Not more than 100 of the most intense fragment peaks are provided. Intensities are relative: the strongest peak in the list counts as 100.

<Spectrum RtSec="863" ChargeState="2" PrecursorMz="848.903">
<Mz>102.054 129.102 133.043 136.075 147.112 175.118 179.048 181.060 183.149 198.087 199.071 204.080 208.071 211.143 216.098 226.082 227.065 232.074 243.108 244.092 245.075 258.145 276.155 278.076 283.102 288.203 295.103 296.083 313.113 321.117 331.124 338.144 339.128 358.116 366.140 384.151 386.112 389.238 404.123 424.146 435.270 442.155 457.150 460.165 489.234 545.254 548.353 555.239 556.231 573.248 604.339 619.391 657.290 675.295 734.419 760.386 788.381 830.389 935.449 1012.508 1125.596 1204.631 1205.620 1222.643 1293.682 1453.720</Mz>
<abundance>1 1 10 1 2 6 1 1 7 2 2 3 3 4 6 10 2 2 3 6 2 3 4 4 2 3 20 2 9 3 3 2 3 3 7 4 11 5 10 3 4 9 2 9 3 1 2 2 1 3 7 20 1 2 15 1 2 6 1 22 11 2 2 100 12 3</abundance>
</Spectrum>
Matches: {"ENC(cam)APLYDDALFLR": "near certain"}
Modified residues: carbamidomethylation on C3
Formula: C75H113N19O24S
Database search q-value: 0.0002
Neutral mass: 1695.791 Da
Order not shown by the fragments: E1-N2, Y7-D8
Fragment matches:
a1	102.05
immonium C(cam)	133.04
immonium Y	136.08
y1	175.12
int PL-CO	183.15
int C(cam)A-CO	204.08
int PL	211.14
a2	216.10
b2-H2O	226.08
b2-NH3	227.07
int C(cam)A	232.07
b2	244.09
y2	288.20
b3-H2O	386.11
b3	404.12
y3	435.27
b4-H2O	457.15
int PLYD	489.23
y4	548.35
y5	619.39
int PLYDDA	675.30
y6	734.42
y8	1012.51
y9	1125.60
y10-H2O	1204.63
y10-NH3	1205.62
y10	1222.64
y11	1293.68
y12	1453.72

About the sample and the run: Cell line proteomes, deep-scale with peptide fractionation; LC-MS/MS on an Orbitrap Fusion Lumos; reanalysed with MaxQuant. Digestion: trypsin. Spectra were acquired on Orbitrap Fusion Lumos.